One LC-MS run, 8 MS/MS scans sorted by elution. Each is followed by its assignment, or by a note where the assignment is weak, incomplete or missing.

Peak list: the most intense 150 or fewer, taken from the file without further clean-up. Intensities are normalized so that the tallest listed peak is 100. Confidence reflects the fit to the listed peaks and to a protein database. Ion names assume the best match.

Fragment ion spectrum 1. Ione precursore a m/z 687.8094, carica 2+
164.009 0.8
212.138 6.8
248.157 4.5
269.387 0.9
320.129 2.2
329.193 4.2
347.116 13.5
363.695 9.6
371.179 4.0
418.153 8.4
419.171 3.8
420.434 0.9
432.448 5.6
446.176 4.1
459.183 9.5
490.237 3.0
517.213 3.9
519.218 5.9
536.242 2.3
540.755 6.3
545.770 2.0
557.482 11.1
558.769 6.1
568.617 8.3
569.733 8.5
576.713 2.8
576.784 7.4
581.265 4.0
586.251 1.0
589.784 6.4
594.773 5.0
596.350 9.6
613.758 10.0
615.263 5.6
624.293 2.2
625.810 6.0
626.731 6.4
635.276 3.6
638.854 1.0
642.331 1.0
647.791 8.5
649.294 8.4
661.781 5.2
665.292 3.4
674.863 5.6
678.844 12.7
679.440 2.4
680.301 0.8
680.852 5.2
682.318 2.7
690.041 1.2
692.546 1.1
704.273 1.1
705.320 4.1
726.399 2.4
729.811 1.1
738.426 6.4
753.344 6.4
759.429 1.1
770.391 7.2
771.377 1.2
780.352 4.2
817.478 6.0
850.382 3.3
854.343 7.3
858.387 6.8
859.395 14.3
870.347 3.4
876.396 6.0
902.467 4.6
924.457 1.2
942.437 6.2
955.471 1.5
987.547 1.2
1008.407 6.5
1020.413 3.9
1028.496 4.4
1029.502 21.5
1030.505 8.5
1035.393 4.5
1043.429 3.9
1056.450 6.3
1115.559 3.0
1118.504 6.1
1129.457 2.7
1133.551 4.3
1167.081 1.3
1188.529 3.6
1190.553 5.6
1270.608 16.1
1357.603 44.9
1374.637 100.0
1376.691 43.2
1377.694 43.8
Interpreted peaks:
y2 +TK 248.157
y5 +HE(+57.02)A 642.331
y6 +E 771.377
y7 +S 858.387
y9 +AV 1028.496
y10 +C(+57.02) 1188.529
y10 2+ 594.773
b2 +WC(+57.02) 347.116
b3 +A 418.153
b4 +V 517.213
b7 +SEH 870.347
y6-H2O 753.344
b5-H2O 586.251
Candidates, best first: {"WC(+57.02)AVSEHE(+57.02)ATK": "speculative", "WC(+57.02)AVSEH(+57.02)EATK": "speculative", "WC(+57.02)AVSE(+57.02)HEATK": "speculative"}
These differ only in where the modification sits.

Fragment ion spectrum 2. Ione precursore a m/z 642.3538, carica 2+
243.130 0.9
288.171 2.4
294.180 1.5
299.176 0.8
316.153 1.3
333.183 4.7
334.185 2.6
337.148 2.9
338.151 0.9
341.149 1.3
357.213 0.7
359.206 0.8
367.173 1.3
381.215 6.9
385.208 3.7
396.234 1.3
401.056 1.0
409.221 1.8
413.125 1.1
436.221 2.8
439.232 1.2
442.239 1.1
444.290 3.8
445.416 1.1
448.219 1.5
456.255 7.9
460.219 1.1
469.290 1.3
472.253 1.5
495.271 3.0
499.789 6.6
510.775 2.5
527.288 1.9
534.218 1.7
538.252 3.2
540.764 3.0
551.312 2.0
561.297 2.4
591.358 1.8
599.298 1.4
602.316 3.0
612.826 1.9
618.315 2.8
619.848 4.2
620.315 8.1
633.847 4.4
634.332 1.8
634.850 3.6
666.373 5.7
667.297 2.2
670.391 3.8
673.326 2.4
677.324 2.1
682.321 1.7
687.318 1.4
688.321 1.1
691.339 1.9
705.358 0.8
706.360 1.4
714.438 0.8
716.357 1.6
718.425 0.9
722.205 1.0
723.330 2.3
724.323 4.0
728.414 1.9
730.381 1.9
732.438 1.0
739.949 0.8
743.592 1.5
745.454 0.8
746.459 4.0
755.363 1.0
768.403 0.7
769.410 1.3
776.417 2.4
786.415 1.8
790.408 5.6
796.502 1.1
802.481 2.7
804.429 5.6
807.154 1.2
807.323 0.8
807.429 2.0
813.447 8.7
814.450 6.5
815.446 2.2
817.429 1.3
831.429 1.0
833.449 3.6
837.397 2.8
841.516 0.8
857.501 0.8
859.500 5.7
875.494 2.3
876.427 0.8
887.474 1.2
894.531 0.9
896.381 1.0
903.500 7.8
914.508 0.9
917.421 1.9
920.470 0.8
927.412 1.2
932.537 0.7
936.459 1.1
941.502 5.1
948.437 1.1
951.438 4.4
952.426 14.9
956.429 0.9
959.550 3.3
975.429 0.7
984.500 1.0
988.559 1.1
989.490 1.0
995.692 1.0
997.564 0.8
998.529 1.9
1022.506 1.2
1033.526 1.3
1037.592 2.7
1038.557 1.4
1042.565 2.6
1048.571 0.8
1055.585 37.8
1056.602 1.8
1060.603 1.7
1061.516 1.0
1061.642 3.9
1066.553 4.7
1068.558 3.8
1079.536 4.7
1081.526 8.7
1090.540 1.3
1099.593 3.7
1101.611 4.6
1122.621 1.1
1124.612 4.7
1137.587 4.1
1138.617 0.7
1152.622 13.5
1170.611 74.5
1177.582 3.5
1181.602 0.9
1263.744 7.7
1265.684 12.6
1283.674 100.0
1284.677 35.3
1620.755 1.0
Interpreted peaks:
y3 +YAK 381.215
y6 +SVV 666.373
y7 +F 813.447
y8 2+ +K(+57.02) 499.789
y9 +G 1055.585
y10 +D 1170.611
b5 618.315
b6 +S 705.358
b7 +V 804.429
b8 +V 903.500
b9 +Y 1066.553
b10 +A 1137.587
y9-H2O 1037.592
y9-NH3 1038.557
y10-H2O 1152.622
b7-H2O 786.415
a8 875.494
parent-NH3 2+ 633.847
y7 isotope 814.450
y7 2nd isotope 815.446
Candidates, best first: {"LDGK(+57.02)FSVVYAK": "fair"}

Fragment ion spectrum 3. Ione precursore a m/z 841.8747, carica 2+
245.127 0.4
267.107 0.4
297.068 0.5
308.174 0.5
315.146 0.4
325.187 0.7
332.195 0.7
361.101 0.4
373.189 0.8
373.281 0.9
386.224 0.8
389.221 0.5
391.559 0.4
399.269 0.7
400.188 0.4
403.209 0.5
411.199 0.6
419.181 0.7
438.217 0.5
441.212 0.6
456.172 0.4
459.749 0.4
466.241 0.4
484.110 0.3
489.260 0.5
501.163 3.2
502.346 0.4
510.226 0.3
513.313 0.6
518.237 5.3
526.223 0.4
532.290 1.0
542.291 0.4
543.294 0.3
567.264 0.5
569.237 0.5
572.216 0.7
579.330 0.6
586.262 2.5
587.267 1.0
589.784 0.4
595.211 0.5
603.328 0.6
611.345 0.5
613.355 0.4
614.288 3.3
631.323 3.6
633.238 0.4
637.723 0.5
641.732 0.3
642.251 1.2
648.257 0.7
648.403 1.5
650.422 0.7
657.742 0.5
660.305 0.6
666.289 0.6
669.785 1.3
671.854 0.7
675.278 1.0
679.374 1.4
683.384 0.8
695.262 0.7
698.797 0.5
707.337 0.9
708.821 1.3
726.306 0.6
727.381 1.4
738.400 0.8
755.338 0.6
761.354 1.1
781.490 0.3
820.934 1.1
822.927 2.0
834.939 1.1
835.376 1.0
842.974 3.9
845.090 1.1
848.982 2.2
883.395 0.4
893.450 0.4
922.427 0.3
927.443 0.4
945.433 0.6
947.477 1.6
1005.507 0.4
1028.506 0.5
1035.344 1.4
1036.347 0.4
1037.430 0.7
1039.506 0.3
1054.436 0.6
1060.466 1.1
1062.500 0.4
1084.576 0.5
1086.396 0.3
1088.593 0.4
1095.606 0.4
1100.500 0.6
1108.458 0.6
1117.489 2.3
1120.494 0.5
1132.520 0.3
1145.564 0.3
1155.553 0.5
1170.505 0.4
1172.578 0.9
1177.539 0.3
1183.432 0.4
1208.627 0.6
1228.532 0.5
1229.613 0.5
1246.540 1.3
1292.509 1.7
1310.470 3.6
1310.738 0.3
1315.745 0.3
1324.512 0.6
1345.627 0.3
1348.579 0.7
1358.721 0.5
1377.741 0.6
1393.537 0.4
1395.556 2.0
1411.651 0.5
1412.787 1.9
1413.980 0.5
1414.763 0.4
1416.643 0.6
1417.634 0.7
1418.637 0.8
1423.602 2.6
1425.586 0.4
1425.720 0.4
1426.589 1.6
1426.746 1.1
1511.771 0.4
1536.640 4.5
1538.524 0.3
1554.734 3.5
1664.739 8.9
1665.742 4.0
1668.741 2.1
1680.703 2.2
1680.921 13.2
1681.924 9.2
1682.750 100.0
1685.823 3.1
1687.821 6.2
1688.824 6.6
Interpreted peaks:
y3 +LLK 373.281
y5 +FQ 648.403
y7 +C(+57.02)D(+21.98) 945.433
y8 +D 1060.466
y9 +G 1117.489
y10 +E 1246.540
y11 +V 1345.627
y12 +A 1416.643
y12 2+ 708.821
b2 +EH 267.107
b9 1035.344
b11 +FQ 1310.470
b13 +LL 1536.640
y7-H2O 927.443
y10-H2O 1228.532
parent 1682.750
b9 isotope 1036.347
y12 isotope 1417.634
y12 2nd isotope 1418.637
Candidates, best first: {"EHAVEGDC(+57.02)DFQLLK with a sodium ion in place of a proton (+21.982 Da) (unlocalised)": "tentative"}

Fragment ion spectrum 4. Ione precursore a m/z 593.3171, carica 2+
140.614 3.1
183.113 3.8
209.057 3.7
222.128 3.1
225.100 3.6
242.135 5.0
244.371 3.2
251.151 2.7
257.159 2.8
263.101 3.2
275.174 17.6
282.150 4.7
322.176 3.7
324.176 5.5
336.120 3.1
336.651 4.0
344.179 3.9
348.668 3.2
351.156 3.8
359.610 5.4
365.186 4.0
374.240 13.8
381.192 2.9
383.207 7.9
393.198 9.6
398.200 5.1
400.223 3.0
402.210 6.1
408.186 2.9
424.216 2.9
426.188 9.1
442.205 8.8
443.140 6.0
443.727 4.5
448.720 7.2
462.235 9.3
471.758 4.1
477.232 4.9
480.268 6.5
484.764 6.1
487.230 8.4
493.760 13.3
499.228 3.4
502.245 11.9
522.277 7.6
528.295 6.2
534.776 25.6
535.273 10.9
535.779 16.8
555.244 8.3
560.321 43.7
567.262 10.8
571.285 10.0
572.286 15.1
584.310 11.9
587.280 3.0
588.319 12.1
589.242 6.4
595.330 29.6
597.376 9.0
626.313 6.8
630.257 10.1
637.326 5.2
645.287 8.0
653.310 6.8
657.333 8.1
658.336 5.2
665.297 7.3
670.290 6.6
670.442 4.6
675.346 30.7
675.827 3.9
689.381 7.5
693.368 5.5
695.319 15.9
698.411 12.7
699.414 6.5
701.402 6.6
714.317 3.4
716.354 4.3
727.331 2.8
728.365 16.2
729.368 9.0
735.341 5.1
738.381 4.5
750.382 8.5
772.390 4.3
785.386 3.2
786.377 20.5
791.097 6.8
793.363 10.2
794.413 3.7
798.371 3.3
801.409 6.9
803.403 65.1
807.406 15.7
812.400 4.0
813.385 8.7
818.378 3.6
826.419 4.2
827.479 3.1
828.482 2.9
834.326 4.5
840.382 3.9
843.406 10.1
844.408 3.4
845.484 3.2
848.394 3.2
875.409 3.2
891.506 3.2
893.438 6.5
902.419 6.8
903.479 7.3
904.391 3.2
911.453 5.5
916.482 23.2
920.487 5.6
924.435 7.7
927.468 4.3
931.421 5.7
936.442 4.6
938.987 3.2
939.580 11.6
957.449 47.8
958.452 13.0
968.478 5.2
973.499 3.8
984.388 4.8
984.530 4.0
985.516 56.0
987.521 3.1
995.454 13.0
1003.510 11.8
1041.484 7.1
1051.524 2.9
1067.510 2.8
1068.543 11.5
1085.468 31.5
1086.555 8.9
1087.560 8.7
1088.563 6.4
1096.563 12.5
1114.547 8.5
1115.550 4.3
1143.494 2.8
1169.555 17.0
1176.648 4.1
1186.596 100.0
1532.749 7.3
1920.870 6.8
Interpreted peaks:
y2 +QK 275.174
y3 +V 374.240
y4 +W 560.321
y5 +D 675.346
y6 +Q 803.403
y6 2+ 402.210
y7 +I 916.482
y8 +S(-18.01) 985.516
y9 +T 1086.555
b6 626.313
b7 +W 812.400
b8 +V 911.453
y2-H2O 257.159
y5-H2O 657.333
y6-H2O 785.386
y6-NH3 786.377
y6-H2O 2+ 393.198
y8-NH3 968.478
y9-H2O 1068.543
y9-H2O 2+ 534.776
b2-H2O 183.113
b8-H2O 893.438
parent-H2O 2+ 584.310
y9-H2O 2+ isotope 535.273
y5-H2O isotope 658.336
y9 isotope 1087.560
y9 2nd isotope 1088.563
Candidates, best first: {"VTS(-18.01)IQDWVQK": "fair", "VT(-18.01)SIQDWVQK": "speculative"}
These differ only in where the modification sits.

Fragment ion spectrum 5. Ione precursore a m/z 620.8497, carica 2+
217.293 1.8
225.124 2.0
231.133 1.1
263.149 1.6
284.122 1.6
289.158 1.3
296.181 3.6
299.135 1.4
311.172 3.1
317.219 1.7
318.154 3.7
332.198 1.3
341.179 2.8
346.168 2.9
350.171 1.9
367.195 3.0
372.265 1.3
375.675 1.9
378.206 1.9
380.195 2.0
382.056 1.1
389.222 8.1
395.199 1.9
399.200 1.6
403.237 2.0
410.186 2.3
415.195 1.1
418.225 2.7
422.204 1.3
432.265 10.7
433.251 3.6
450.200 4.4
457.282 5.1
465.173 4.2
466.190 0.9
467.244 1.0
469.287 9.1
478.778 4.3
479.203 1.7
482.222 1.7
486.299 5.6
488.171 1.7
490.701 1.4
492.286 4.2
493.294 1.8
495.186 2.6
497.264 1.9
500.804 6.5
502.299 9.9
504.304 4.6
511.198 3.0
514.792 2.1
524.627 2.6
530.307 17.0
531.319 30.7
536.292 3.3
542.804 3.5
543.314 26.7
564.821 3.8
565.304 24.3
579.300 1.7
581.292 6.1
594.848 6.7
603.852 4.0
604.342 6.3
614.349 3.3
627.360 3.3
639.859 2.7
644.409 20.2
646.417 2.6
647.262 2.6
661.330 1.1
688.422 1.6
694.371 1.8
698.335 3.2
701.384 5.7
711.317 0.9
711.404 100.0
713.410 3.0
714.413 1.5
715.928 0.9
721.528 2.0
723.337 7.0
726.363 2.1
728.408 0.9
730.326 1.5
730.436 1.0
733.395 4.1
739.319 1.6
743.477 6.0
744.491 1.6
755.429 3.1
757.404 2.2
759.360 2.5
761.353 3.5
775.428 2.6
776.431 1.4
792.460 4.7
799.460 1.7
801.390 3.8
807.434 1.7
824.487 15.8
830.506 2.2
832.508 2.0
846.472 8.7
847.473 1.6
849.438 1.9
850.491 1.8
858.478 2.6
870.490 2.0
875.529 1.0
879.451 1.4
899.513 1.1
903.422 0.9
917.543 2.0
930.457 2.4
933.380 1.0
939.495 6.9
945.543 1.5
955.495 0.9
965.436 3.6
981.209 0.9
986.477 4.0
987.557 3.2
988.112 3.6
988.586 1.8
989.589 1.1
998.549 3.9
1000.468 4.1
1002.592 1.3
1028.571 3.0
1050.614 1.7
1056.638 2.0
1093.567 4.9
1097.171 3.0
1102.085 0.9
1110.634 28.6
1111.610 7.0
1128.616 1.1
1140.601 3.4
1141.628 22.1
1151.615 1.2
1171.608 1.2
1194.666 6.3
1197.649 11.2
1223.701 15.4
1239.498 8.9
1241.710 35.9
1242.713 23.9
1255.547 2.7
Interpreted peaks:
y3 +GLK 317.219
y5 +PE 543.314
y6 +A 614.349
y7 +P 711.404
y8 +L 824.487
y9 +Y 987.557
y11 +AT(-18.01) 1141.628
b5 530.307
b6 +P 627.360
y7-NH3 694.371
b4-H2O 399.200
int PEG 284.122
Candidates, best first: {"VAT(-18.01)YLPAPEGLK": "good"}
Modified residues: dehydration on T3
Intensity explained: 26%
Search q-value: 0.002
Order not fixed by the main ion series: A2-T3, P8-E9, G10-K12

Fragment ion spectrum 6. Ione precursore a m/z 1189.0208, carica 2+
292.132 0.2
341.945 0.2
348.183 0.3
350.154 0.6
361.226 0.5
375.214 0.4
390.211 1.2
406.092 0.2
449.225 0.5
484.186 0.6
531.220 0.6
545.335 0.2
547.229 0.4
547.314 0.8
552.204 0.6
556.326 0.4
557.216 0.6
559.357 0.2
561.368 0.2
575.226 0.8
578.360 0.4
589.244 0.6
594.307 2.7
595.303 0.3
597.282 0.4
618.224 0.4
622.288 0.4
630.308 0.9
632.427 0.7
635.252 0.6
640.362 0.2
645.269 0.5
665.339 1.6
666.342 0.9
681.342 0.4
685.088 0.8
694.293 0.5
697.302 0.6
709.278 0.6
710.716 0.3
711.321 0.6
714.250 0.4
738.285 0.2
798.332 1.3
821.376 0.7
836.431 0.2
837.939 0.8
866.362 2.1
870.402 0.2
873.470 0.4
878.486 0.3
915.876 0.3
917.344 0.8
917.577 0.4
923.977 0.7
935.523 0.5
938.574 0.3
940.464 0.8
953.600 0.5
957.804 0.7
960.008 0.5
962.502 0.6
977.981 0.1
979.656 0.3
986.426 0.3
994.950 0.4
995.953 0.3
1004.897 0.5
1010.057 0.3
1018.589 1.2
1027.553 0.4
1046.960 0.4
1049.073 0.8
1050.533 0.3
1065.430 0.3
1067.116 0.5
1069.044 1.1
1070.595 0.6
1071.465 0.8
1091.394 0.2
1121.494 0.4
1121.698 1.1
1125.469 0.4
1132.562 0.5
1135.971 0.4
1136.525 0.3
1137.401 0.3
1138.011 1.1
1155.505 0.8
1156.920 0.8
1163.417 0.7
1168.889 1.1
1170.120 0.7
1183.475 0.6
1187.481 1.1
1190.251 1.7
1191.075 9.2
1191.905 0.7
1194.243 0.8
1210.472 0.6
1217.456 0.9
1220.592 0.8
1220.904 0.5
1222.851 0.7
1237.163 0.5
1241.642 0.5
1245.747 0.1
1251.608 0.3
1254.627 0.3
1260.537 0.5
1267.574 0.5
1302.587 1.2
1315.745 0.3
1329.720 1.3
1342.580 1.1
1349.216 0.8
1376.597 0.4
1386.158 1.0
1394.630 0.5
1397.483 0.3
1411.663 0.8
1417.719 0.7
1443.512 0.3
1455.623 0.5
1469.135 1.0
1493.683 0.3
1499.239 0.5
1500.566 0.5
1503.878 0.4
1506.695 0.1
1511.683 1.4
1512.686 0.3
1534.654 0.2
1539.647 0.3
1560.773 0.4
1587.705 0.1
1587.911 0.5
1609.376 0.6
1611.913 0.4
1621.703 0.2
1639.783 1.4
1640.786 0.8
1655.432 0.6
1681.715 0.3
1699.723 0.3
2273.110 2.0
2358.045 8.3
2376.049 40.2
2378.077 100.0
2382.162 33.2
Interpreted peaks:
y3 +QSR 390.211
y5 +GF 594.307
y6 +A 665.339
y14 1511.683
y15 +Q 1639.783
y17 2+ +WY 994.950
b5 575.226
b6 +Y 738.285
b7 +Q 866.362
b12 1443.512
b13 +G 1500.566
y13-NH3 2+ 697.302
y14-H2O 1493.683
y17-NH3 2+ 986.426
b5-H2O 557.216
y6 isotope 666.342
y14 isotope 1512.686
y15 isotope 1640.786
Candidates, best first: {"AGMEWYQTC(+57.02)SNN(+0.98)GLVAGFQSR": "tentative", "AGMEWYQTC(+57.02)SN(+0.98)NGLVAGFQSR": "speculative"}
These differ only in where the modification sits.

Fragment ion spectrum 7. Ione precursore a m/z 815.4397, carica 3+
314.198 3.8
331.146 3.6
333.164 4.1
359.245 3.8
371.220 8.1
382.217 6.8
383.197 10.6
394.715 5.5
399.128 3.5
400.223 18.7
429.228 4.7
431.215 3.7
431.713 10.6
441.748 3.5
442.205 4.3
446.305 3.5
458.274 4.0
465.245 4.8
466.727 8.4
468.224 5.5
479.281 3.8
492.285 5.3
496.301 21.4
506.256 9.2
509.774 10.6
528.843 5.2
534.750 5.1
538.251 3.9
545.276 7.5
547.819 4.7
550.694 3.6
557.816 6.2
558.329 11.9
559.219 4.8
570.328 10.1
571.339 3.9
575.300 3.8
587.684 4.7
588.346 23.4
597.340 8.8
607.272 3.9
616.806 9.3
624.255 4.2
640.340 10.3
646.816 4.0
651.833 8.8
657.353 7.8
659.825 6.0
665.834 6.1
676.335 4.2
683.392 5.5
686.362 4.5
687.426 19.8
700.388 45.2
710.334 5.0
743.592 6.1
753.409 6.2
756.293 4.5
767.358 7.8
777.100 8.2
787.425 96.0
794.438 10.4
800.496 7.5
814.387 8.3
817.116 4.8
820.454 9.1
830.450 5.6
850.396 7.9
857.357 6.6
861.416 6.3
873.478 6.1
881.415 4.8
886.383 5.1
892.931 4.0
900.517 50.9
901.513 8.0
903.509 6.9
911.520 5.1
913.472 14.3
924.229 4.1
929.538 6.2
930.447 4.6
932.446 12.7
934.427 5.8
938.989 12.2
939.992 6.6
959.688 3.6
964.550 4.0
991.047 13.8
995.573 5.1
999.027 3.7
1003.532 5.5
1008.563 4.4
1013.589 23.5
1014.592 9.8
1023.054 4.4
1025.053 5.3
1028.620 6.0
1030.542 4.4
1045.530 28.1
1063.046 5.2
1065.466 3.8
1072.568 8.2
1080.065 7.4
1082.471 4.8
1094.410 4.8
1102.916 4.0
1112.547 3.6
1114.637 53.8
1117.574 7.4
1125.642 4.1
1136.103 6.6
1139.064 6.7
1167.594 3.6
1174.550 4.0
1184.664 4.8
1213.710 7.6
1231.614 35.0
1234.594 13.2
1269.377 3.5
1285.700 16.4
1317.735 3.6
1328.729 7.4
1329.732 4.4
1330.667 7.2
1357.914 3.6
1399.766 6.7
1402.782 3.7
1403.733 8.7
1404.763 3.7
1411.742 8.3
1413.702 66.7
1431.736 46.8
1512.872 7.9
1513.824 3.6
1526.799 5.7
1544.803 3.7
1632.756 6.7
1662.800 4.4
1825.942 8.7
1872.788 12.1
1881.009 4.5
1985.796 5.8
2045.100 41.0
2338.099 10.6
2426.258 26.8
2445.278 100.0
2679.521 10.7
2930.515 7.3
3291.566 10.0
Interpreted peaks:
y3 +ALR 359.245
y4 +H 496.301
y6 +GF 700.388
y7 +S 787.425
y8 +L 900.517
y9 +L 1013.589
y10 +T 1114.637
y10 2+ 557.816
y11 +V 1213.710
y12 +D 1328.729
y13 +A 1399.766
y14 +I 1512.872
y20 2045.100
y20 2+ 1023.054
y21 2+ +V 1072.568
y23 3+ +GK 777.100
b4 400.223
b6 +GL 570.328
b7 +S 657.353
b9 +GM(+15.99) 861.416
b9 2+ 431.215
b10 +A 932.446
b10 2+ 466.727
b11 +I 1045.530
b13 +AD 1231.614
b14 +V 1330.667
b14 2+ 665.834
b15 +T 1431.736
b16 +L 1544.803
y4-NH3 479.281
y8-H2O 2+ 441.748
y9-H2O 995.573
y20-CH4SO 2+ 991.047
b4-NH3 383.197
b7-NH3 640.340
b13-CH4SO 1167.594
b15-H2O 1413.702
b16-H2O 1526.799
b17-H2O 2+ 820.454
y8 isotope 901.513
y9 isotope 1014.592
y12 isotope 1329.732
Candidates, best first: {"N(+0.98)GKVGLSGM(+15.99)AIADVTLLSGFHALR": "good"}
Modified residues: deamidation on N1 and oxidation on M9
Intensity explained: 48%
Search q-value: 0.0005
Order not fixed by the main ion series: G2-K3, G5-L6, G8-M9, G19-F20, A22-R24

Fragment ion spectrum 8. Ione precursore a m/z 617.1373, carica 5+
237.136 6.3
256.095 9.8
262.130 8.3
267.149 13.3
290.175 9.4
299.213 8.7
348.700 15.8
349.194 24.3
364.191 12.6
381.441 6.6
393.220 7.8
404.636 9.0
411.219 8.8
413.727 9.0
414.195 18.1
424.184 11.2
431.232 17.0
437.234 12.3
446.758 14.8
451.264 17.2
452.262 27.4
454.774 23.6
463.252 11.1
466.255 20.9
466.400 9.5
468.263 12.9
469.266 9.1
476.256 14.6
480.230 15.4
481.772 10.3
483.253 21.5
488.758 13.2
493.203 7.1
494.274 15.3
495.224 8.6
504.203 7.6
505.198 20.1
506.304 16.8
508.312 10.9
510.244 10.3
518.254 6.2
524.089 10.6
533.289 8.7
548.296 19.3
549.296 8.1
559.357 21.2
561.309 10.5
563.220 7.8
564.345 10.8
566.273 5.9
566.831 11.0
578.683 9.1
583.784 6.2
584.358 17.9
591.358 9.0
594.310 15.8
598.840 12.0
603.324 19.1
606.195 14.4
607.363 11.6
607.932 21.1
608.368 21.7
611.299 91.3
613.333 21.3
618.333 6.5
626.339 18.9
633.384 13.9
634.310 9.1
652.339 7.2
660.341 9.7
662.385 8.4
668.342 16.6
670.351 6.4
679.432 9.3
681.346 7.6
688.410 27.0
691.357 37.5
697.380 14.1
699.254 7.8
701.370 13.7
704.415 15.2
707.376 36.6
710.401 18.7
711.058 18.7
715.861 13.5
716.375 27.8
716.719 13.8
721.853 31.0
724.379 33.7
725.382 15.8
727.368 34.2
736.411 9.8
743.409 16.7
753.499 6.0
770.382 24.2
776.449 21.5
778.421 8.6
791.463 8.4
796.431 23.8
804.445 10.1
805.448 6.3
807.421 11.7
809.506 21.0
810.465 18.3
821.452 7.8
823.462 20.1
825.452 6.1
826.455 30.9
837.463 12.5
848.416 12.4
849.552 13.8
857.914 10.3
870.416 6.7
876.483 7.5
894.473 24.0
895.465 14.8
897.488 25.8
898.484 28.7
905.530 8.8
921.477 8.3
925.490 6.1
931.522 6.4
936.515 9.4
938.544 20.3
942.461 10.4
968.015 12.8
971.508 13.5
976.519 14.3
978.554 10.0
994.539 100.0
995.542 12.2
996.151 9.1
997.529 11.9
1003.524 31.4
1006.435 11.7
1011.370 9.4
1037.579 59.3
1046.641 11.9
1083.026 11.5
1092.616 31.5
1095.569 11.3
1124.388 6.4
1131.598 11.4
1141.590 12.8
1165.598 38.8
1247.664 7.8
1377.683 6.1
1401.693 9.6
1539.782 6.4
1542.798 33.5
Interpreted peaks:
y5 533.289
y5 2+ 267.149
y6 +H(+57.02) 727.368
y6 2+ 364.191
y7 +V 826.455
y7 2+ 413.727
y8 +A 897.488
y9 +P 994.539
y10 +T 1095.569
y10 2+ 548.296
y13 2+ +AEF 721.853
y14 +P 1539.782
y14 2+ 770.382
y16 2+ +HL 895.465
b4 451.264
b5 +C(+57.02) 611.299
b6 +L 724.379
b7 +L 837.463
b8 +V 936.515
b9 +T 1037.579
y9-H2O 976.519
y9-H2O 2+ 488.758
b10-H2O 2+ 566.831
b6 isotope 725.382
y8 isotope 898.484
y9 isotope 995.542
Candidates, best first: {"LLSHC(+57.02)LLVTLAAHLPAEFTPAVH(+57.02)ASLDK": "fair", "LLSHC(+57.02)LLVTLAAHLPAEFTPAVHASLD(+57.02)K": "speculative"}
These differ only in where the modification sits.

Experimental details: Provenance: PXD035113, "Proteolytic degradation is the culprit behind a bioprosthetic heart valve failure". Species sampled: Homo sapiens. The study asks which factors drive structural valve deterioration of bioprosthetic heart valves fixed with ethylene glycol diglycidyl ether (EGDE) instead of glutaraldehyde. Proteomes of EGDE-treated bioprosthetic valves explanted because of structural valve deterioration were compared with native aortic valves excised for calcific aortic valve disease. Protease used: trypsin. Recorded on maXis.